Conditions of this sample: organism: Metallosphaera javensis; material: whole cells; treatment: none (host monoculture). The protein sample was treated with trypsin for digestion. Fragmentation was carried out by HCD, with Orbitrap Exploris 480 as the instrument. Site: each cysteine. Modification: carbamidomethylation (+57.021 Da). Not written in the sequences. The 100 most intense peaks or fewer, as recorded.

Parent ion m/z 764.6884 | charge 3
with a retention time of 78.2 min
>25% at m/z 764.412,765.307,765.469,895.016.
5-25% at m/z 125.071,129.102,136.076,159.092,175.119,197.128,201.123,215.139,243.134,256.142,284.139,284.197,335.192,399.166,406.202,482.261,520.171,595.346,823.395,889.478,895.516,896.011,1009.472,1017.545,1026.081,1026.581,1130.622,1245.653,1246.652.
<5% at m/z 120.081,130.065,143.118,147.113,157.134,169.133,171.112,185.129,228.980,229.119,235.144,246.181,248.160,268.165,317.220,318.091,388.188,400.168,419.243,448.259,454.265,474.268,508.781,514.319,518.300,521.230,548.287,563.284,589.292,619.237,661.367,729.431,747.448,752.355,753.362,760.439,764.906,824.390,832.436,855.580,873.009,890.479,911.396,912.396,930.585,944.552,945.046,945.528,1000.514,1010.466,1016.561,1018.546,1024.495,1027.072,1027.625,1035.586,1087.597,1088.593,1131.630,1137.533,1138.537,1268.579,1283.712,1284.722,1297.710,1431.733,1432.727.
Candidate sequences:
1) DHTSWLGNIMQWAYDEAVR	99%
Modifications: none
Chemical formula: C102H146N28O31S
Calculated mass: 2291.0430 Da
Bond coverage: 9 of 18
Interpreted peaks:
136.076 Y immonium
159.092 W immonium
175.119 y1
474.268 y4
589.292 y5
752.355 y6
753.362 y6 iso1
823.395 y7
911.396 b8
912.396 b8 iso1
1009.472 y8
1024.495 b9
1137.533 y9
1138.537 y9 iso1
1268.579 y10